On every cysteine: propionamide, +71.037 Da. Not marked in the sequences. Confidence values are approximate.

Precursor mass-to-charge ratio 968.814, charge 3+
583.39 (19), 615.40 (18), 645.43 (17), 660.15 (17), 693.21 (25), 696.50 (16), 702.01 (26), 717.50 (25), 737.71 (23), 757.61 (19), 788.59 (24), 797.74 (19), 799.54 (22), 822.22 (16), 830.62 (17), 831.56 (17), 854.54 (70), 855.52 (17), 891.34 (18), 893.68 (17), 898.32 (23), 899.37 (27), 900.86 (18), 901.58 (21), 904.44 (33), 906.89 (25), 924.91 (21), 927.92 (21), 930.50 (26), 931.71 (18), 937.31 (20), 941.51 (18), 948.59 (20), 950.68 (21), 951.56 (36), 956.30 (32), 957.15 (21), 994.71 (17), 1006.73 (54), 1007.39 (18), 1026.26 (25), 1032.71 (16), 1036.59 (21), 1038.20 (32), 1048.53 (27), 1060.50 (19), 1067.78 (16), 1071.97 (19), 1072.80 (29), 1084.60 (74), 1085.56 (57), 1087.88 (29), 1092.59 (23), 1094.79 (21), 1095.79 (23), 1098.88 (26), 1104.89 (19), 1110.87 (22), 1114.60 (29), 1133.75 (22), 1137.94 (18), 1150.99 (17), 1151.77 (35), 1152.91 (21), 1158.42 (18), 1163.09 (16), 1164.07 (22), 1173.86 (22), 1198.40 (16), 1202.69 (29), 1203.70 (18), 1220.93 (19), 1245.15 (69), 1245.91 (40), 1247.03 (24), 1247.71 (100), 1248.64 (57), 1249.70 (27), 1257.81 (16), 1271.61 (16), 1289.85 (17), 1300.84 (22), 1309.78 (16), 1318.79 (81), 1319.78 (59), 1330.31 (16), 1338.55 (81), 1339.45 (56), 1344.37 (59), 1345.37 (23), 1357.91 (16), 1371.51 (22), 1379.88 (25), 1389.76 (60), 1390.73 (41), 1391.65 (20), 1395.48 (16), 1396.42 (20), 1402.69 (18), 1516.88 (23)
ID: TKGEGMILSDAVEAIAAYDDGTIDLHAK, high
Formula: C125H202N32O45S
Calculated mass: 2903.4223 Da
Share of listed intensity explained: 42%
Cleavages seen: 19 of 27
Observed mass: 2903.420 Da
Matched peaks: y5 at 583.39 | y6 at 696.50 | y8 at 854.54 | y10 at 1084.60 | y11 at 1247.71 | y12 at 1318.79 | y13 at 1389.76 | y17++ at 901.58 | y18++ at 937.31 | y19++ at 994.71 | y20++ at 1038.20 | y21++ at 1094.79 | y24++ at 1245.15 | y25++ at 1309.78 | y26++ at 1338.55 | b7 at 717.50 | b12 at 1202.69 | b14++ at 702.01 | b20++ at 1026.26 | b26++ at 1344.37 | b27++ at 1379.88 | b14 or y27++ at 1402.69 | y8 M+1 at 855.52 | y10 M+1 at 1085.56 | b12 M+1 at 1203.70 | y11 M+1 at 1248.64 | y12 M+1 at 1319.78 | y13 M+1 at 1390.73

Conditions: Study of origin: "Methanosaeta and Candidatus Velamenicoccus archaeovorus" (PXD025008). Sample details: run type: fraction series; organism: Methanosaeta and Candidatus Velamenicoccus archaeovorus (enrichment culture); material: cells; medium: methanogenic medium with limonene as carbon source; extract: 10 000 S pellet (10kS cells); fraction: gel slice 02. The proteins underwent trypsin digestion. Which instrument and fragmentation? LTQ Orbitrap Velos and CID. Fragment tolerance: 0.5 m/z.